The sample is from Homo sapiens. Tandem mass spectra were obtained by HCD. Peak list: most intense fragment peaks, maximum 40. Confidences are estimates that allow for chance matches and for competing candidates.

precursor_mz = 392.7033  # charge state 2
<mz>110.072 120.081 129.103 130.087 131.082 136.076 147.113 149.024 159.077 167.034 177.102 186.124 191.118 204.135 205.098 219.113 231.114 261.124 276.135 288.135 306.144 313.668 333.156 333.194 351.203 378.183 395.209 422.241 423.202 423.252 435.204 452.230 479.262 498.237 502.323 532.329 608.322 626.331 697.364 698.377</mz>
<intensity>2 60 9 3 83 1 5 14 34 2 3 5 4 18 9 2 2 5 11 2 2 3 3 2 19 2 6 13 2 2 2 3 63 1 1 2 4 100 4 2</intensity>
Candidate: SAFGAFGK
ID confidence: 99%
Formula: C37H53N9O10; Precursor mass error: +0.6 ppm; Share of listed intensity explained: 90%; Stretches of unproven order: none
Fragment matches: y1 at 147.11; y2 at 204.14; y3 at 351.20; y4 at 422.24; y5 at 479.26; y6 at 626.33; y6(2+) at 313.67; y7 at 697.36; b2 at 159.08; b3 at 306.14; y1-18 at 129.10; y1-17 at 130.09; y2-18 at 186.12; y3-18 at 333.19; b3-18 at 288.14; a2 at 131.08; int. FG-28 at 177.10; int. AF-28 at 191.12; int. FG at 205.10; int. AF at 219.11; int. AFG at 276.14; int. GAFG at 333.16; int. FGAF at 423.20; F immonium at 120.08